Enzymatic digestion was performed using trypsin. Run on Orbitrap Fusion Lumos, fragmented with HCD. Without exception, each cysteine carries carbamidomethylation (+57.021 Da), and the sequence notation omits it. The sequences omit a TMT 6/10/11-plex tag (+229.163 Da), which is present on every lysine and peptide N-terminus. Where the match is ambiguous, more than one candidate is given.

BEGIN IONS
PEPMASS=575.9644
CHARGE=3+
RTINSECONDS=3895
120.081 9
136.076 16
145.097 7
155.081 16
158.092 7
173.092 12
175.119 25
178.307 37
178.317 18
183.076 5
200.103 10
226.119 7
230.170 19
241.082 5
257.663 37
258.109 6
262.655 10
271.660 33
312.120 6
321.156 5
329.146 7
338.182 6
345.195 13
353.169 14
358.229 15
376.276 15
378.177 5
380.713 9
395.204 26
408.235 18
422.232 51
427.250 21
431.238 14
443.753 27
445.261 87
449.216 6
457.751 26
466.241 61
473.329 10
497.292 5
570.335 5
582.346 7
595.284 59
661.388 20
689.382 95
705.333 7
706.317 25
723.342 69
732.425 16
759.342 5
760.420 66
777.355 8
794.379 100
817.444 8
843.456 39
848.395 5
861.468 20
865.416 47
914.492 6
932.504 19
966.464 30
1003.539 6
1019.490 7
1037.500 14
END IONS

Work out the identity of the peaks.
y7	794.379
b4	689.382
b2	445.261
y6	723.342
b5	760.420
y4	466.241
y5	595.284
y8	865.416
b6-H2O	843.456
y9	966.464
y3	395.204
y6-NH3	706.317
y1	175.119
b2-H2O	427.250
a4	661.388
b6	861.468
b7	932.504
tag ion	230.170
int. AT-H2O	155.081
imm Y	136.076
a5	732.425
b1	358.229
y6-H2O++	353.169
y10	1037.500
int. AT	173.092
int. AQ	200.103
imm F	120.081
y7-NH3	777.355
y6-H2O	705.333
y1-NH3	158.092
y10-H2O	1019.490
int. AQE	329.146
int. AT-CO	145.097
int. QE	258.109
y4-NH3	449.216
y2	338.182
b7-H2O	914.492
b8	1003.539
y8-NH3	848.395
y3-NH3	378.177
y2-NH3	321.156

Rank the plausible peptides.
QSPFATAAQEAGYR - secure

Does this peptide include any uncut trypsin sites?
Missed cleavages: none.

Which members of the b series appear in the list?
b1, b2, b4, b5, b6, b7 and b8.

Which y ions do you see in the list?
y1, y2, y3, y4, y5, y6, y7, y8, y9 and y10.

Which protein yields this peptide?
Probable protein phosphatase 2C 80 (At5g66720, Q9LVQ8), residues 382 to 395.